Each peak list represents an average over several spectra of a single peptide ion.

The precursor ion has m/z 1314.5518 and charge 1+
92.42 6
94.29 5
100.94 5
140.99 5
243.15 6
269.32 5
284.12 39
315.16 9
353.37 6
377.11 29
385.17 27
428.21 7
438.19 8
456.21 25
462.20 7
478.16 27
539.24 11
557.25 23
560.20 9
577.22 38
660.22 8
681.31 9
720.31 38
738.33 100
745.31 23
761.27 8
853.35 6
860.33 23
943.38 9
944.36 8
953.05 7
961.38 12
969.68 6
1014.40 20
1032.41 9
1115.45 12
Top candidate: VTNM[Oxidation]DPADTATY
Match confidence: firm
Chemical formula: C54H83N13O23S | Calculated mass: 1313.5445 Da | Bonds covered: 6 of 11
Peak assignments:
738.33,y7
853.35,y8
315.16,b3
462.20,b4
577.22,b5
745.31,b7
860.33,b8
961.38,b9
720.31,y7-H2O
681.31,b7-CH4SO
943.38,b9-H2O
944.36,b9-NH3
1115.45,b11-H2O
284.12,internal DPA
377.11,internal NM[Oxidation]D
385.17,internal PADT
456.21,internal PADTA
478.16,internal TNM[Oxidation]D
557.25,internal PADTAT

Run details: Fragmentation method: HCD.